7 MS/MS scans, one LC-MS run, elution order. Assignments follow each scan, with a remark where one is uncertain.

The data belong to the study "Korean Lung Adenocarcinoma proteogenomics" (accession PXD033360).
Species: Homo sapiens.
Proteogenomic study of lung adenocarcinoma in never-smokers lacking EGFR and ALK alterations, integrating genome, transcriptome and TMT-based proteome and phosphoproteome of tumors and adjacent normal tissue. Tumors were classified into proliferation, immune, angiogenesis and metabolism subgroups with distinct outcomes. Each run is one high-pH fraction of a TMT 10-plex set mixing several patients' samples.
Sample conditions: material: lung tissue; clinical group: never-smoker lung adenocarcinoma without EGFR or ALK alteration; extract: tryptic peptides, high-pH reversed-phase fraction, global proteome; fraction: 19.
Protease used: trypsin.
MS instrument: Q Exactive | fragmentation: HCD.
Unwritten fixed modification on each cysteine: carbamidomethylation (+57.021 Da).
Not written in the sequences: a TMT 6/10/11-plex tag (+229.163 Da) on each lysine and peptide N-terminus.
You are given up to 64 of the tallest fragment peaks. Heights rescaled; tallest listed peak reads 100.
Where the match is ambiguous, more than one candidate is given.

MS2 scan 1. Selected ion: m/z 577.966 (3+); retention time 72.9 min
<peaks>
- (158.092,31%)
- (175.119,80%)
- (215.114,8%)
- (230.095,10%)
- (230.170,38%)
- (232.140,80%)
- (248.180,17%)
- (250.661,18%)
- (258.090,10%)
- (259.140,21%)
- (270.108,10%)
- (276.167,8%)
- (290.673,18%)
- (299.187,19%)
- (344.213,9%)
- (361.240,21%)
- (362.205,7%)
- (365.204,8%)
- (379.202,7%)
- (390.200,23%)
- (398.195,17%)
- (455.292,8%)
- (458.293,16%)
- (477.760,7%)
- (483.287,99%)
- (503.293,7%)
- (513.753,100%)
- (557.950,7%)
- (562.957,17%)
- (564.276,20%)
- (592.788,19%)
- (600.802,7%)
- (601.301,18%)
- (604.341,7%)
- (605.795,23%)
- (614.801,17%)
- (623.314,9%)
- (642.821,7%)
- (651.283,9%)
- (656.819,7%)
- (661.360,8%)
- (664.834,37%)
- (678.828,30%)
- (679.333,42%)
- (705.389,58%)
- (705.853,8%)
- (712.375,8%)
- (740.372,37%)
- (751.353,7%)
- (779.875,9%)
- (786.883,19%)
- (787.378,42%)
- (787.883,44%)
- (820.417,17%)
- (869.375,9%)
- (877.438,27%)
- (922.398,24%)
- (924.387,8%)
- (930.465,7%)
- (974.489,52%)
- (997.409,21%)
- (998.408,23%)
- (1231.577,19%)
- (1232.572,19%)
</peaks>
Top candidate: GGRPCPGDTTQVTR with an M+1 precursor
Probability correct: 99%
Modified residues: only the fixed ones
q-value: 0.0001
What each peak is:
158.092	y1-NH3+
175.119	y1+
230.095	int. PC-CO
230.170	cleaved tag
250.661	b3++
258.090	int. PC
259.140	y2-NH3+
270.108	int. PGD
276.167	y2+
290.673	b4-NH3++
299.187	b4++
344.213	b2+
379.202	b5++
483.287	b3-NH3+
503.293	y4+
513.753	b8++
564.276	b9++
604.341	y5+
605.795	b10-H2O++
614.801	b10++
678.828	b11++
679.333	b11++ iso1
705.389	y6+
740.372	b5-NH3+
820.417	y7+
877.438	y8+
974.489	y9+
1231.577	y11+
1232.572	y11+ iso1

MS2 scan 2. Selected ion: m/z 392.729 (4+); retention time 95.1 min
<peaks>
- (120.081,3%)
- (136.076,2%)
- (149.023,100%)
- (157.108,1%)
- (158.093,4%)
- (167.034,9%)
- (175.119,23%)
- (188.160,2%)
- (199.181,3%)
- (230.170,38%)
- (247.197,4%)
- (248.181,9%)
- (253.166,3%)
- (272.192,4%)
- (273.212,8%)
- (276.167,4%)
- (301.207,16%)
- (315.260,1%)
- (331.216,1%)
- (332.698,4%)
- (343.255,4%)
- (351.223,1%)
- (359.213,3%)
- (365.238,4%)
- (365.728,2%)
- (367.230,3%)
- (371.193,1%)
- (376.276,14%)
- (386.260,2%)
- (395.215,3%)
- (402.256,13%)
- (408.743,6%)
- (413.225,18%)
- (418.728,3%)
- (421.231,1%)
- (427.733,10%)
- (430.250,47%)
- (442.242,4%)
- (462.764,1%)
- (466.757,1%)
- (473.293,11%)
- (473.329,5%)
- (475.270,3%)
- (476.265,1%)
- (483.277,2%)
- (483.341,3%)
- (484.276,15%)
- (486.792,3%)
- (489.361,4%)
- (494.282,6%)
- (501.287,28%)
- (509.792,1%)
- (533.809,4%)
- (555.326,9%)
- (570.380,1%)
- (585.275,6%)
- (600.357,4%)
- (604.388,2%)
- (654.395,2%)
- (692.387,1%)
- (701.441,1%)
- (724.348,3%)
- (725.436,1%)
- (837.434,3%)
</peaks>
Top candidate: AEAVLLRGDHTR with an M+1 precursor
Probability correct: 99%
Modified residues: only the fixed ones
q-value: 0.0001
What each peak is:
157.108	y1-H2O+
158.093	y1-NH3+
175.119	y1+
230.170	cleaved tag
273.212	a1+
276.167	y2+
301.207	b1+
371.193	y6++
395.215	y3-H2O+
402.256	a2+
413.225	y3+
418.728	y7-H2O++
427.733	y7++
430.250	b2+
442.242	int. LRGD
473.293	a3+
475.270	y8-H2O++
483.277	b3-H2O+
484.276	y8++
501.287	b3+
533.809	y9++
585.275	y5+
600.357	b4+
724.348	y6-NH3+
837.434	y7-NH3+

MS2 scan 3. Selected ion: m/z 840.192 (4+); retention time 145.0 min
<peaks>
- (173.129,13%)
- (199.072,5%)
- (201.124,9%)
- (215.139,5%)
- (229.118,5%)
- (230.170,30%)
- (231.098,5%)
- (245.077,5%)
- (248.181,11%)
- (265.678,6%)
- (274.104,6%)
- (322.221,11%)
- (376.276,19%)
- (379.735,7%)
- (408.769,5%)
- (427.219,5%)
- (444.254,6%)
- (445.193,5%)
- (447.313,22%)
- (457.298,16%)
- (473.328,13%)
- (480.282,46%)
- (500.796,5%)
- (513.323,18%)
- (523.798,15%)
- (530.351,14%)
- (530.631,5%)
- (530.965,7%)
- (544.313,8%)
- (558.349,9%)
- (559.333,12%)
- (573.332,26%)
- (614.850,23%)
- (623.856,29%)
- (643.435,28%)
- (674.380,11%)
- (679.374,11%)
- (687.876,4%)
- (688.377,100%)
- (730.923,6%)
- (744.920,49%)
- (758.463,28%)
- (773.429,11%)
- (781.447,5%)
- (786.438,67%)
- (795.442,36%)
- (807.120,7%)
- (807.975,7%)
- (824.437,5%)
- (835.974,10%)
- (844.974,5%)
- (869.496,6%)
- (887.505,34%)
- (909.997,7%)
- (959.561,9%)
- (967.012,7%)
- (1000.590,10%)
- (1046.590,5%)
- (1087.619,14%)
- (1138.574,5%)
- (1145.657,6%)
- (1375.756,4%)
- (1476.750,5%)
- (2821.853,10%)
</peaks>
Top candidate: KQEDSVTELTVEDSGESLEDLM[Oxidation]AK with an M+1 precursor
Probability correct: 90%
Modified residues: oxidation on M22
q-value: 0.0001
What each peak is:
173.129	int. VT-CO
201.124	int. VT
215.139	int. LT
229.118	int. VE
230.170	cleaved tag
231.098	int. TE
245.077	int. ED
274.104	int. SGE
376.276	y1+
445.193	int. TVED
447.313	y2+
480.282	b4++
523.798	b5++
530.351	y3-CH4SO+
573.332	b6++
614.850	b7-H2O++
623.856	b7++
643.435	y4-CH4SO+
679.374	b8-H2O++
688.377	b8++
744.920	b9++
758.463	y5-CH4SO+
786.438	b10-H2O++
795.442	b10++
835.974	b11-H2O++
844.974	b11++
887.505	y6-CH4SO+
959.561	b4+
967.012	b13++
1000.590	y7-CH4SO+
1046.590	b5+
1087.619	y8-CH4SO+
1145.657	b6+
1375.756	b8+

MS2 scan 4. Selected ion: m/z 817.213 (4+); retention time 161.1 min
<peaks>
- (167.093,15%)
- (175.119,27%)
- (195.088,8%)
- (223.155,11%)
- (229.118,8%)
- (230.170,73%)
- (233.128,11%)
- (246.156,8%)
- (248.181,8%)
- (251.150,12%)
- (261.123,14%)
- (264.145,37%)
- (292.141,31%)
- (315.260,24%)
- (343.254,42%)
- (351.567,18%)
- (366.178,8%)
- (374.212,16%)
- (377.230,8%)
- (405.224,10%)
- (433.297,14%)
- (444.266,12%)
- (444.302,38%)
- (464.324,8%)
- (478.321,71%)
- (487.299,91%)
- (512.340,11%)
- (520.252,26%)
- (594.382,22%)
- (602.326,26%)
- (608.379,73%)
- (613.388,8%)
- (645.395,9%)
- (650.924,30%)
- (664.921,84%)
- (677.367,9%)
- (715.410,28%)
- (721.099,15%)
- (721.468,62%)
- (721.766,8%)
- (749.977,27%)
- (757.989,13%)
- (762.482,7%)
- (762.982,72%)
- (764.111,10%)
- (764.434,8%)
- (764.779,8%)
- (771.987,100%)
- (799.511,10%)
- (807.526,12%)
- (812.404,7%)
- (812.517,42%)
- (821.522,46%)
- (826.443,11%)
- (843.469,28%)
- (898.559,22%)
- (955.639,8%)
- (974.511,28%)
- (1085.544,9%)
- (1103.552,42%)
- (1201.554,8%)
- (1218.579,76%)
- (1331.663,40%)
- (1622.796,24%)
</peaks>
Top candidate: ITPGKPYILTVPGHLDEMQLDIQAR with an M+2 precursor
Probability correct: 99%
Modified residues: only the fixed ones
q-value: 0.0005
What each peak is:
167.093	int. GH-CO
175.119	y1+
195.088	int. GH
223.155	int. HL-CO
229.118	int. LD
230.170	cleaved tag
233.128	int. PY-CO
246.156	y2+
251.150	int. HL
261.123	int. PY
292.141	int. PGH
315.260	a1+
343.254	b1+
366.178	int. HLD
374.212	y3+
405.224	int. PGHL
444.302	b2+
478.321	b5++
487.299	y4+
512.340	int. PGK
520.252	int. PGHLD
602.326	y5+
608.379	b7++
613.388	int. TPGK
664.921	b8++
715.410	y6+
721.099	b16+++
721.468	b9++
762.982	b10-H2O++
764.111	b17+++
771.987	b10++
812.517	b11-H2O++
821.522	b11++
826.443	y7-NH3+
843.469	y7+
898.559	b13++
955.639	b5+
974.511	y8+
1085.544	y9-H2O+
1103.552	y9+
1201.554	y10-NH3+
1218.579	y10+
1331.663	y11+
1622.796	y14+

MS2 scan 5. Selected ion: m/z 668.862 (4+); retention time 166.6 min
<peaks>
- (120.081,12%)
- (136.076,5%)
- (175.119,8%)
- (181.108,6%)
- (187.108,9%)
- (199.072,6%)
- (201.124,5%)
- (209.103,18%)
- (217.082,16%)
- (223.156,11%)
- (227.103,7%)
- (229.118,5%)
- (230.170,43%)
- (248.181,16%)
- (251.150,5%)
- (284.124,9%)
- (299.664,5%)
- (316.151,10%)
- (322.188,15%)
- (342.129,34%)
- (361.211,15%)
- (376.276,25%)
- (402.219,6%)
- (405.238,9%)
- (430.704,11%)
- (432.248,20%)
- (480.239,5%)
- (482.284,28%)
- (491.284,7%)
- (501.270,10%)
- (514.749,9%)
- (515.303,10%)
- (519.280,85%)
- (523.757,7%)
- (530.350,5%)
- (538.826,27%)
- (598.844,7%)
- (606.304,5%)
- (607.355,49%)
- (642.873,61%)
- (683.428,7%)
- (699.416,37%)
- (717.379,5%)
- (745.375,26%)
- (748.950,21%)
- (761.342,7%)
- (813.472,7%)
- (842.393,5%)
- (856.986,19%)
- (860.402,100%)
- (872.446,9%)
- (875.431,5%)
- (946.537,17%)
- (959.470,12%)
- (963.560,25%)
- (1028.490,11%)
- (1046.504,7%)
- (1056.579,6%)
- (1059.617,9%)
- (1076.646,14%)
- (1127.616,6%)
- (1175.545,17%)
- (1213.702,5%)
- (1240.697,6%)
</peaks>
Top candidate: MASPEDVSEVLAHIGTCLRK with an M+1 precursor
Probability correct: 99%
Modified residues: only the fixed ones
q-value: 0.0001
What each peak is:
181.108	int. AH-CO
187.108	int. VS
199.072	int. SE-H2O
201.124	int. EV-CO
209.103	int. AH
217.082	int. SE
223.156	int. HI-CO
227.103	int. PE
229.118	int. EV
230.170	cleaved tag
251.150	int. HI
316.151	int. VSE
322.188	int. LAH
342.129	int. PED
361.211	b1+
376.276	y1+
405.238	y8+++
432.248	b2+
482.284	y6++
491.284	a3+
501.270	b3-H2O+
519.280	b3+
538.826	y7++
598.844	y8-NH3++
607.355	y8++
642.873	y9++
699.416	y10++
717.379	a5+
745.375	b5+
748.950	y11++
813.472	y12++
842.393	b6-H2O+
856.986	y13++
860.402	b6+
946.537	y6-NH3+
959.470	b7+
963.560	y6+
1028.490	b8-H2O+
1046.504	b8+
1059.617	y7-NH3+
1076.646	y7+
1175.545	b9+
1213.702	y8+

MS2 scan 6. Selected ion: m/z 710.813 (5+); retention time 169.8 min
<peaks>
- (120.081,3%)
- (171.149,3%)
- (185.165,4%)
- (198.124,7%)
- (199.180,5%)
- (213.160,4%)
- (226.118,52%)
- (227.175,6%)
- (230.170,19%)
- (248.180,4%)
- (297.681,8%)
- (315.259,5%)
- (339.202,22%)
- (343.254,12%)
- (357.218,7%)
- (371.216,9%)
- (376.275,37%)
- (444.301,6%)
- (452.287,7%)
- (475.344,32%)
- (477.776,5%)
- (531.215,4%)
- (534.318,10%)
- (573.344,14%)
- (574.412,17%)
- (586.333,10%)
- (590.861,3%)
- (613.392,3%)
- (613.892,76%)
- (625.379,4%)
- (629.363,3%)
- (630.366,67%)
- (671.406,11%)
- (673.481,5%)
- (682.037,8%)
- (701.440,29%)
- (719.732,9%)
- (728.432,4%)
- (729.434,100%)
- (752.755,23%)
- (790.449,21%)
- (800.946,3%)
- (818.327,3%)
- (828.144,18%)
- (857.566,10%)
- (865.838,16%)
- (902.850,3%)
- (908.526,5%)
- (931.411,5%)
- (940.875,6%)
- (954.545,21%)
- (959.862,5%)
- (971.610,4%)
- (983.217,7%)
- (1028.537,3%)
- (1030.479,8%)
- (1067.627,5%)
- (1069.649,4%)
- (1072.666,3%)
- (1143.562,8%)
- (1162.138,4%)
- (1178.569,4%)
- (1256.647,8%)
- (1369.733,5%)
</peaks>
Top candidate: ITEGVPQLLIVLTADRSGDDVRNPSVVVK with an M+1 precursor
Probability correct: 99%
Modified residues: only the fixed ones
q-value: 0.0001
What each peak is:
185.165	int. IV-CO
198.124	int. PQ-CO
199.180	int. LL-CO
213.160	int. IV
226.118	int. PQ
227.175	int. LL
230.170	cleaved tag
315.259	a1+
339.202	int. PQL
343.254	b1+
376.275	y1+
444.301	b2+
452.287	int. PQLL
475.344	y2+
573.344	b3+
574.412	y3+
586.333	y14+++
613.892	y9++
630.366	b4+
671.406	y10++
673.481	y4+
682.037	y17+++
701.440	a5+
719.732	y18+++
729.434	b5+
752.755	y19+++
790.449	y20+++
800.946	y13++
828.144	y21+++
857.566	y6+
865.838	y22+++
908.526	y23+++
940.875	y24+++
954.545	b7+
971.610	y7+
1067.627	b8+
1162.138	b20++

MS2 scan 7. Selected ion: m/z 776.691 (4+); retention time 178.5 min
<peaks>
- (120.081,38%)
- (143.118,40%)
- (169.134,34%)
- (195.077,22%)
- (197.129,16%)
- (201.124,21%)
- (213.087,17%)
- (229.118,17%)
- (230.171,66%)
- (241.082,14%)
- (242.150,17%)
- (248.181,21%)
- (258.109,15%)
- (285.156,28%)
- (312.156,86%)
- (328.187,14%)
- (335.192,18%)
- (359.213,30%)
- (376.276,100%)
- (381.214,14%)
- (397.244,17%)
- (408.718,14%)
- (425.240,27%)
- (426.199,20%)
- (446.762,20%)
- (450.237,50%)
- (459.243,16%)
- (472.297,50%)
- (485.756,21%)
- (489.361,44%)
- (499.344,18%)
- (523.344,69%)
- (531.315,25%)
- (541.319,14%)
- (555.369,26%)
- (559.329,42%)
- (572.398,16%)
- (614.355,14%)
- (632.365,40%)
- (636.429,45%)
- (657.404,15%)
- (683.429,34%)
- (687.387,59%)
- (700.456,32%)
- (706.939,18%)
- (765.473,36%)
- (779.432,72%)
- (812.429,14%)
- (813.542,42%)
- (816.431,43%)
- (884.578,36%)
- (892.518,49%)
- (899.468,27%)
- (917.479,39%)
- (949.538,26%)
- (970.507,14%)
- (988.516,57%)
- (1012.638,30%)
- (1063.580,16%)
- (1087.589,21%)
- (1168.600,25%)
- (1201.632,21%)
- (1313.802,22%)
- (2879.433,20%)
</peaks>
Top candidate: EISQETAVNPVDIVSTLQALQM[Oxidation]LK with an M+2 precursor
Probability correct: 80%
Other candidates: EISQETAVNP[Oxidation]VDIVSTLQALQMLK with an M+2 precursor [5%]
What each peak is for the leading candidate:
230.171	cleaved tag
285.156	int. AVN
312.156	int. PVD
328.187	int. VDI
359.213	b1+
376.276	y1+
425.240	int. PVDI
426.199	int. NPVD
472.297	b2+
489.361	y2+
541.319	b3-H2O+
559.329	b3+
572.398	y3-CH4SO+
687.387	b4+
700.456	y4-CH4SO+
813.542	y5-CH4SO+
816.431	b5+
884.578	y6-CH4SO+
899.468	b6-H2O+
917.479	b6+
970.507	b7-H2O+
988.516	b7+
1012.638	y7-CH4SO+
1087.589	b8+
1201.632	b9+
1313.802	y10-CH4SO+